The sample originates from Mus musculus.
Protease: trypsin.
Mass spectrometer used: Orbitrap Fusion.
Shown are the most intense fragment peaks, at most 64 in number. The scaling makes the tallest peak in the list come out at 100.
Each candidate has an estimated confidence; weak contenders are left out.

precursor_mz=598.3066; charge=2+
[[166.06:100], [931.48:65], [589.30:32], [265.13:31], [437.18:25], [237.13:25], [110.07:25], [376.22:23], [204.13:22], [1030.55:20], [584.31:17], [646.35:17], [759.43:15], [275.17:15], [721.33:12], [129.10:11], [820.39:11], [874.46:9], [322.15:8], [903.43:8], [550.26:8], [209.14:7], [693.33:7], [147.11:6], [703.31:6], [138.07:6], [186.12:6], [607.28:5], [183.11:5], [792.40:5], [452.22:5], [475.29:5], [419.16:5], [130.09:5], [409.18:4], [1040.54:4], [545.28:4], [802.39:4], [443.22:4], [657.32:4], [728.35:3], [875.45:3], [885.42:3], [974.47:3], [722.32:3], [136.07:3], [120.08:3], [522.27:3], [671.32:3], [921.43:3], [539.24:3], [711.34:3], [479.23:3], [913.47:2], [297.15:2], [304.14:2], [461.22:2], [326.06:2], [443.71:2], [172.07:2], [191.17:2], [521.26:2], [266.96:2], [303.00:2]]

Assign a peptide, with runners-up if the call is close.
[+27.9949]-HVGDLGNVTAGK (very likely)

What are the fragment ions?
147.11 = y1, 204.13 = y2, 275.17 = y3, 376.22 = y4, 475.29 = y5, 646.35 = y7, 759.43 = y8, 874.46 = y9, 931.48 = y10, 1030.55 = y11, 166.06 = b1, 265.13 = b2, 322.15 = b3, 437.18 = b4, 550.26 = b5, 607.28 = b6, 304.14 = b6 2+, 721.33 = b7, 820.39 = b8, 461.22 = b9 2+, 129.10 = y1-H2O, 130.09 = y1-NH3, 186.12 = y2-H2O, 913.47 = y10-H2O, 419.16 = b4-H2O, 703.31 = b7-H2O, 802.39 = b8-H2O, 903.43 = b9-H2O, 452.22 = b9-H2O 2+, 974.47 = b10-H2O, 138.07 = a1, 237.13 = a2, 409.18 = a4, 522.27 = a5, 693.33 = a7, 792.40 = a8, 589.30 = prec-H2O 2+, 172.07 = internal GN, 110.07 = H immonium

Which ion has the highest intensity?
m/z 166.06 is labelled b1, which refers to the first residue (H), charge 1+.

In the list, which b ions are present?
b1, b2, b3, b4, b5, b6, b7, b8 and b9.

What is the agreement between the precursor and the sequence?
Error -0.5 ppm vs. calculated m/z 598.3069.

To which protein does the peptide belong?
Superoxide dismutase [Cu-Zn] (Sod1, P08228), residues 81 to 92.